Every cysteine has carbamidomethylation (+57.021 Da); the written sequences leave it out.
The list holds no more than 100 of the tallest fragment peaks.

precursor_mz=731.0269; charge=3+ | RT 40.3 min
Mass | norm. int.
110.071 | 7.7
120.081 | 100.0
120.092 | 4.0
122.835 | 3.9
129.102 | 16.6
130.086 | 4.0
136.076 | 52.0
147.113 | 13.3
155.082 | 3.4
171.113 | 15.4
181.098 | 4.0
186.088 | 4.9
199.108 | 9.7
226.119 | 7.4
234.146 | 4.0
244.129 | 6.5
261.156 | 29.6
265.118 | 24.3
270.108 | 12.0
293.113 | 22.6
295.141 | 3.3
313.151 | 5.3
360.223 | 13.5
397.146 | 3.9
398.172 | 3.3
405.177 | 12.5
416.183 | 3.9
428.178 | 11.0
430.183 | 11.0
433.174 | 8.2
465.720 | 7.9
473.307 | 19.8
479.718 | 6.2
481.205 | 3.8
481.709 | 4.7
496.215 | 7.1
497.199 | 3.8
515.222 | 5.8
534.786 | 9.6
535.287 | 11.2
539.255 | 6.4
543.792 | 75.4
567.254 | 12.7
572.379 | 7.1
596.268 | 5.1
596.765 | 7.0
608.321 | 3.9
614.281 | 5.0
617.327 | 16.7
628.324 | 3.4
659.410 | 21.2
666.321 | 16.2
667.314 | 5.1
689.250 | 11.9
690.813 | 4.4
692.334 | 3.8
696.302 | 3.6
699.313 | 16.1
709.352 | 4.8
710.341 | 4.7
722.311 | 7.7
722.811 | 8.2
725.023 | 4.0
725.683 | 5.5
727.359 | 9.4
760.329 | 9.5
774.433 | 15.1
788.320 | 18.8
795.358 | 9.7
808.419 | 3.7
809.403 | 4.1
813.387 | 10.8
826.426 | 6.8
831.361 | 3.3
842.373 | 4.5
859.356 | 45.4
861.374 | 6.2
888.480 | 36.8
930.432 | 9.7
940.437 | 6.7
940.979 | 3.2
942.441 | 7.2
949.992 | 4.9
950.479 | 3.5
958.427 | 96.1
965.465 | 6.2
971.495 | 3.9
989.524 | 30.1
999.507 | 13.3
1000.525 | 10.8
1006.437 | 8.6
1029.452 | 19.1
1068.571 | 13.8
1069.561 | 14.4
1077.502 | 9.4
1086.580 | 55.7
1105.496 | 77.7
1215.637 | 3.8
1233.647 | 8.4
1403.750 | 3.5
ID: YESGDHVAVFPTNDSVLVNK
Assignment confidence: very strong
Not ruled out: none
Calculated mass: 2190.0593 Da; Mass error: -0.2 ppm; Intensity explained: 74%; Bond coverage: 15 of 19; Observed mass: 2190.059 Da; Order not fixed by the main ion series: Y1-E2, S3-H6
Ion assignments: 147.113 is y(1) | 261.156 is y(2) | 360.223 is y(3) | 473.307 is y(4) | 572.379 is y(5) | 659.410 is y(6) | 774.433 is y(7) | 888.480 is y(8) | 989.524 is y(9) | 1086.580 is y(10) | 543.792 is y(10)++ | 1233.647 is y(11) | 617.327 is y(11)++ | 1403.750 is y(13) | 949.992 is y(18)++ | 293.113 is b(2) | 689.250 is b(6) | 788.320 is b(7) | 859.356 is b(8) | 430.183 is b(8)++ | 958.427 is b(9) | 479.718 is b(9)++ | 1105.496 is b(10) | 129.102 is y(1)-H2O | 130.086 is y(1)-NH3 | 244.129 is y(2)-NH3 | 1068.571 is y(10)-H2O | 1069.561 is y(10)-NH3 | 534.786 is y(10)-H2O++ | 535.287 is y(10)-NH3++ | 1215.637 is y(11)-H2O | 608.321 is y(11)-H2O++ | 940.979 is y(18)-H2O++ | 265.118 is a(2) | 760.329 is a(7) | 831.361 is a(8) | 930.432 is a(9) | 1077.502 is a(10) | 725.023 is prec-H2O+++ | 171.113 is internal-VA | 181.098 is internal-PT-H2O | 199.108 is internal-PT | 295.141 is internal-PTN-H2O | 313.151 is internal-PTN | 397.146 is internal-SGDH | 428.178 is internal-PTND | 614.281 is internal-PTNDSV | 110.071 is imm H | 120.081 is imm F | 136.076 is imm Y

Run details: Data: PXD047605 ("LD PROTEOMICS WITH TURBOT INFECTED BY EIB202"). The material is from Scophthalmus maximus. Experimental condition: material: liver lipid droplets; time: 48 hours post-injection; treatment: PBS injection (control). The proteins underwent trypsin digestion. For these measurements the instrument was Q Exactive HF and fragmentation was done by HCD.